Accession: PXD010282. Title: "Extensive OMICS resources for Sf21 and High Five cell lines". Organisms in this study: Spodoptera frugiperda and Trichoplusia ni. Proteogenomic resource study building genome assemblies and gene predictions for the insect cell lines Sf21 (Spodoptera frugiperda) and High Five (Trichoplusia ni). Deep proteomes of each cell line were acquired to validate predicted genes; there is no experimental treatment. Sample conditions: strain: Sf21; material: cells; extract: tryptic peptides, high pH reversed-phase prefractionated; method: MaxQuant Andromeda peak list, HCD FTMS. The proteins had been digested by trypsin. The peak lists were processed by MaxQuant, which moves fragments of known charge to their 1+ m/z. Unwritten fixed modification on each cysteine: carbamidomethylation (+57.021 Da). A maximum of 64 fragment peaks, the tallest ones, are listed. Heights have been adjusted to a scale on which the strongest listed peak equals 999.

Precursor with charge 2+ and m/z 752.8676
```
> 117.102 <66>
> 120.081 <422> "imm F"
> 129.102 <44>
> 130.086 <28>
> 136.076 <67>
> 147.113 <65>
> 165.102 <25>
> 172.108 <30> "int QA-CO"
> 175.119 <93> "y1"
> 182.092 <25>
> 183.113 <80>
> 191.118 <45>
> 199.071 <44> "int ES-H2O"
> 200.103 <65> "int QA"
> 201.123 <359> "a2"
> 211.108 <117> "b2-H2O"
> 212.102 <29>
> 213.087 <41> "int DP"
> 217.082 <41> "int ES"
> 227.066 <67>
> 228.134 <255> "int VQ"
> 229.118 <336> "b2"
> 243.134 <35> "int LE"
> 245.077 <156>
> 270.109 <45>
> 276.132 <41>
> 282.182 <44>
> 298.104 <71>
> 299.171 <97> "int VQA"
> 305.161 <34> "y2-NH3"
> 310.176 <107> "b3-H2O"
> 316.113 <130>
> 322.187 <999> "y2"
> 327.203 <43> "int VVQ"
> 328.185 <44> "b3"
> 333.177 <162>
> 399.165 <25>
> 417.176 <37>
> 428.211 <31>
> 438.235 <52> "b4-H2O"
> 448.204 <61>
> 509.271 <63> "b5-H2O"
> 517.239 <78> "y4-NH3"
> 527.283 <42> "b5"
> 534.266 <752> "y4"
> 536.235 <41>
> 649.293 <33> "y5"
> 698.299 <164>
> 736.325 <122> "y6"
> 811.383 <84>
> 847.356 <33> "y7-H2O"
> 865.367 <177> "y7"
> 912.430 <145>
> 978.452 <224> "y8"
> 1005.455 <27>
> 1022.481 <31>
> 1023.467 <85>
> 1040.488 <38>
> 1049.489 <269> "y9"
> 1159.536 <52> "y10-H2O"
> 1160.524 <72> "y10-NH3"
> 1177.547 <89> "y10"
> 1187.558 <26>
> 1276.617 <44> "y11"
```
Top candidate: EVVQALESDPDFR, probability 0.99
Modified residues: none | Chemical formula: C65H101N17O24 | Calculated monoisotopic mass: 1503.7205 Da | Intensity explained: 73% | Bonds covered: 10 of 12 | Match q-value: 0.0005 | Measured neutral mass: 1503.721 Da | Residues whose order the peaks leave open: E1-V2, P10-D11